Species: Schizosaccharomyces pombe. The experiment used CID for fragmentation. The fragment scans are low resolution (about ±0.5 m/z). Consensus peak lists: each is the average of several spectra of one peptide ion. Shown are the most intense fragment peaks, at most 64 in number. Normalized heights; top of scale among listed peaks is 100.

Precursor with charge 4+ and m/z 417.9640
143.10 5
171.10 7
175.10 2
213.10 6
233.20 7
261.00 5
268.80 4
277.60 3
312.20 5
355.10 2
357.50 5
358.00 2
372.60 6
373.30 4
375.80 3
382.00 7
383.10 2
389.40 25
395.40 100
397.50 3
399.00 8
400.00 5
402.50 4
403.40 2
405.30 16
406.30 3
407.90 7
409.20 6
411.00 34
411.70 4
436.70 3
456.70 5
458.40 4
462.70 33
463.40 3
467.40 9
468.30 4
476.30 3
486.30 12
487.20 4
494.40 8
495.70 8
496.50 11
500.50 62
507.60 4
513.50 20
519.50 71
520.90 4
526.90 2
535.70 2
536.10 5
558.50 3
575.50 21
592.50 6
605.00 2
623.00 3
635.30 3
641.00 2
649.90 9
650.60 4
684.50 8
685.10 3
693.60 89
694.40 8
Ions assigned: y9^3 395.40, y11^2 693.60, y13^3 519.50, y12^3 or b9^2 500.50, y11^3 462.70, y9-18^3 389.40, b5 486.30, y7^2 467.40, y10^2 649.90, y11-18^2 684.50, b2 171.10, y2 312.20, b5 13C 487.20, y1 175.10
Candidate sequences:
#1 IGISDIHTYDEIHR, probability 0.99
Mods: none; Calculated mass: 1667.8267 Da; Cleavages seen: 8 of 13; Protein: Structural maintenance of chromosomes protein 1 (psm1, O94383)